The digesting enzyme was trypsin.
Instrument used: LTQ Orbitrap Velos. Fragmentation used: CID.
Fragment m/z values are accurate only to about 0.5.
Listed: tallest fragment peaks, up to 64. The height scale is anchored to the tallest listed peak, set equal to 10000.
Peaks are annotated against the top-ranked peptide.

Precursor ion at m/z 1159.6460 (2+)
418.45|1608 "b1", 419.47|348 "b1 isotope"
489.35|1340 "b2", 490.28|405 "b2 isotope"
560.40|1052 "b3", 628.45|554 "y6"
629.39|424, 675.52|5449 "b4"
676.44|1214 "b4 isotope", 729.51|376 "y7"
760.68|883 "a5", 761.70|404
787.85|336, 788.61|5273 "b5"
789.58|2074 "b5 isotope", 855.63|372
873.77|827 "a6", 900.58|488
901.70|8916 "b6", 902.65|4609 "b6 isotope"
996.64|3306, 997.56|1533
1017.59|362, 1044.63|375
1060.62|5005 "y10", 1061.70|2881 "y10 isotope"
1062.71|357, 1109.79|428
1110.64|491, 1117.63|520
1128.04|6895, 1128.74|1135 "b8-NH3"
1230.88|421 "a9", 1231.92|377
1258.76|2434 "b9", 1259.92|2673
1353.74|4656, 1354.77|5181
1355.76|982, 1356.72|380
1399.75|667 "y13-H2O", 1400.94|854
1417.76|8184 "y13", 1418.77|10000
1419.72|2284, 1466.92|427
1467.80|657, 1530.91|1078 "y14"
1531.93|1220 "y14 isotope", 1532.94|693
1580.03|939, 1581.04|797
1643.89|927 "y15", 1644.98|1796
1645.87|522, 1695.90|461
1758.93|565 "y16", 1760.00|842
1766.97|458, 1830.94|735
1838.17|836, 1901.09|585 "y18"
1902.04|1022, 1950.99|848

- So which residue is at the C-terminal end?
  Arginine, R.

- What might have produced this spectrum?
  [+304.2054]-LAADLLPFIPSM[+15.9949]TPGEVAR (prob. 90%)

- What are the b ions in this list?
  b1, b2, b3, b4, b5, b6 and b9.